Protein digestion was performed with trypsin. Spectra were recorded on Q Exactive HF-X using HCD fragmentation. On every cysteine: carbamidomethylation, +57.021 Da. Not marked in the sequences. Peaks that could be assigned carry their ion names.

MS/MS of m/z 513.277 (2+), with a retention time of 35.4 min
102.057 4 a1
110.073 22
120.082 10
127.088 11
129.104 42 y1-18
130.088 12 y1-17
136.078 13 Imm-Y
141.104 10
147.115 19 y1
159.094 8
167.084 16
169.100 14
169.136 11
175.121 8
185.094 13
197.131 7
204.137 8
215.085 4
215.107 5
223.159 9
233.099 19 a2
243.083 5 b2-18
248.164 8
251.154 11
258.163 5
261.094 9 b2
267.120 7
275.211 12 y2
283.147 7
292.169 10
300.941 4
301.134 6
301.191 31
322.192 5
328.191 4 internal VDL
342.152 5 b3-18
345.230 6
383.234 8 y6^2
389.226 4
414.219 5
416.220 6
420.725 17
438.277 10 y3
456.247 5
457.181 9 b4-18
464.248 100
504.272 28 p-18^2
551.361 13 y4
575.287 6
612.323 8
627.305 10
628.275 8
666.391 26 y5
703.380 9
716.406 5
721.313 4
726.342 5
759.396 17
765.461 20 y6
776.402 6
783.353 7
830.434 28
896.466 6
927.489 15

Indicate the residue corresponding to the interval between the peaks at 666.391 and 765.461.
Between the peaks lies a gap of 99.070, matching valine (V), for which the residue mass is 99.068.

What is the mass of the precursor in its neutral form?
1024.539 Da, which is the difference m/z − 1.00728 multiplied by 2.

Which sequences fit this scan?
EMVDLYKK, probability 0.99